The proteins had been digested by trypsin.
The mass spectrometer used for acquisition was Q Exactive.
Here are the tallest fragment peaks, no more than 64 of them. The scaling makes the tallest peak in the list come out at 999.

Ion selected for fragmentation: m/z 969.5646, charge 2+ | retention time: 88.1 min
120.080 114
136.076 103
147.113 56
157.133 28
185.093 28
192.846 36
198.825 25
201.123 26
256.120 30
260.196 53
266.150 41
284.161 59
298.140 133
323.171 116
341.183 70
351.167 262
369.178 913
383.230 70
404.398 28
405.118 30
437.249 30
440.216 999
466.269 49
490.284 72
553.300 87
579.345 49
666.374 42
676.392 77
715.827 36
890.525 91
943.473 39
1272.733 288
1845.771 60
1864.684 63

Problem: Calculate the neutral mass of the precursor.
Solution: Evaluating 2 × (m/z − 1.00728) gives 1937.115 Da.

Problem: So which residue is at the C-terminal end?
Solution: The residue is lysine (K).

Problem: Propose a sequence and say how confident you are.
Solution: [Gln->pyro-Glu]-QVSAAILPSVVTLSVTEIK
Probability: 99%

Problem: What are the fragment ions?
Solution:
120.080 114 none
136.076 103 none
147.113 56 y1
157.133 28 none
185.093 28 internal-PS
192.846 36 none
198.825 25 none
201.123 26 internal-VT
256.120 30 none
260.196 53 y2
266.150 41 internal-PSV-H2O
284.161 59 internal-PSV
298.140 133 b3
323.171 116 none
341.183 70 a4
351.167 262 b4-H2O
369.178 913 b4
383.230 70 internal-PSVV
404.398 28 none
405.118 30 none
437.249 30 none
440.216 999 b5
466.269 49 none
490.284 72 y4
553.300 87 b6
579.345 49 y11-H2O++
666.374 42 b7
676.392 77 y6
715.827 36 none
890.525 91 y8
943.473 39 none
1272.733 288 y12
1845.771 60 none
1864.684 63 none

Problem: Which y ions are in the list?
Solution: y1, y2, y4, y6, y8 and y12.